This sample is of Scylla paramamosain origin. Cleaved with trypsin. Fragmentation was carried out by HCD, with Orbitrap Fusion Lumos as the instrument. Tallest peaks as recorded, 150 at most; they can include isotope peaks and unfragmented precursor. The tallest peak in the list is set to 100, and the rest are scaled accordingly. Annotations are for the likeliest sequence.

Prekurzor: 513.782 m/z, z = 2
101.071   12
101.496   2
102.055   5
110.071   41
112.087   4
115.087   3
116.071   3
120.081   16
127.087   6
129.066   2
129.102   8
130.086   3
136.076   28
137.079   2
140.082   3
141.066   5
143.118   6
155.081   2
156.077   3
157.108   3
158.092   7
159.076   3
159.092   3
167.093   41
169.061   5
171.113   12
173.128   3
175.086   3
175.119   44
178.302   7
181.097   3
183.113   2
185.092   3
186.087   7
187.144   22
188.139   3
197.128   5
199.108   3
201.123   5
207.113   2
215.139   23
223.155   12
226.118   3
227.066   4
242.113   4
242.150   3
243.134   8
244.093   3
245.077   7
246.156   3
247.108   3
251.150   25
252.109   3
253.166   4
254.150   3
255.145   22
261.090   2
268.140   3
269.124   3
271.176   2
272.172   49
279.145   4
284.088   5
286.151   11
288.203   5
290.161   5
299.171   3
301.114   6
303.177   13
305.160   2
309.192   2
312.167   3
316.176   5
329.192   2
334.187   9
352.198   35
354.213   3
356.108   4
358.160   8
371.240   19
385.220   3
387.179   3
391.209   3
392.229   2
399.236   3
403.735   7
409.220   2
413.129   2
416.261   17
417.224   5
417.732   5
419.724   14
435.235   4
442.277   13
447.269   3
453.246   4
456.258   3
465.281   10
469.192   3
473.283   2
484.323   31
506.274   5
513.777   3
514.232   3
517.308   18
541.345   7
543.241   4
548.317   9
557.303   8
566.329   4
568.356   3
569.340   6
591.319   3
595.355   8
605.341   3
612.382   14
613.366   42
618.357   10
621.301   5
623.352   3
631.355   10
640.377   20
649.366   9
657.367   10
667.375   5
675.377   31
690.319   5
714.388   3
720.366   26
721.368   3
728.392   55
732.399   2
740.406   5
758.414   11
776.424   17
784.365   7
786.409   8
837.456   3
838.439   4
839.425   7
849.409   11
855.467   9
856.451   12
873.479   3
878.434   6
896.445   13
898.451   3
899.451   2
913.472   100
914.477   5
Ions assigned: y1 (175.119); y2 (272.172); y3 (371.240); y4 (484.323); y5 (613.366); y6 (728.392); y7 (856.451); y8 (913.472); b2 (171.113); b3 (299.171); b5 (543.241); y1-18 (157.108); y1-17 (158.092); y2-17 (255.145); y3-17 (354.213); y5-18 (595.355); y7-18 (838.439); y7-17 (839.425); y7-18(2+) (419.724); y8-17 (896.445); a2 (143.118); a3 (271.176); int GQD (301.114); int DEL (358.160); Imm-Q (101.071); Imm-E (102.055); Imm-R-17 (112.087); y8 M+1 (914.477)
Peptide call: IGQDELVPR
Conf.: near certain, 99%
Matched intensity: 36%; Bonds covered: 8 of 8; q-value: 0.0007